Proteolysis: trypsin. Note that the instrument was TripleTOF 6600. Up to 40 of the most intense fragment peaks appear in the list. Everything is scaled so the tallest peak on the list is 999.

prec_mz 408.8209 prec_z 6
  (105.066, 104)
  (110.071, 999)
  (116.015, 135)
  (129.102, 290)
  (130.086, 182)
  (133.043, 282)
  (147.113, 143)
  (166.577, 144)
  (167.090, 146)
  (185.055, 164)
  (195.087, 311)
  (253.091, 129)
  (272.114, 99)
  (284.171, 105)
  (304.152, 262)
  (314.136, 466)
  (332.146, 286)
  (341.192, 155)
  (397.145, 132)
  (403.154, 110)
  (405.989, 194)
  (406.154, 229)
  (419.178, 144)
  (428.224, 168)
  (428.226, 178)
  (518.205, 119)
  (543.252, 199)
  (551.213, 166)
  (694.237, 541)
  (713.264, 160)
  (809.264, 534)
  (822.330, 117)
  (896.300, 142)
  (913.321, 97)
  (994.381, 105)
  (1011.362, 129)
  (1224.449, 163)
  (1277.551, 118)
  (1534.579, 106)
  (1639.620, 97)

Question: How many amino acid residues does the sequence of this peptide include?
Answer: 21 residues.

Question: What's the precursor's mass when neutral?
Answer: By the relation M = (m/z − 1.00728) × 6, M is 2446.882 Da.

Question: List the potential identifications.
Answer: HGHSC[Carbamidomethyl]DDSC[Carbamidomethyl]DHGKDC[Carbamidomethyl]HDSGHK 0.99

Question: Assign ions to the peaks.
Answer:
y1: 147.113
y2: 284.171
y3: 341.192
y4: 428.226
y5: 543.252
y11: 1277.551
y13^3: 518.205
y14: 1639.620
b2: 195.087
b3: 332.146
b3^2: 166.577
b4: 419.178
b6: 694.237
b7: 809.264
b8: 896.300
y1-18: 129.102
y1-17: 130.086
y7-18: 822.330
y13-18: 1534.579
b3-18: 314.136
a3: 304.152
precursor^2: 1224.449
int. DH: 253.091
int. HDSG: 397.145
imm. H: 110.071
imm. C(cam): 133.043

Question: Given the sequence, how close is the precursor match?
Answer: The theoretical value, m/z 408.8210, yields a relative error of -0.2 ppm.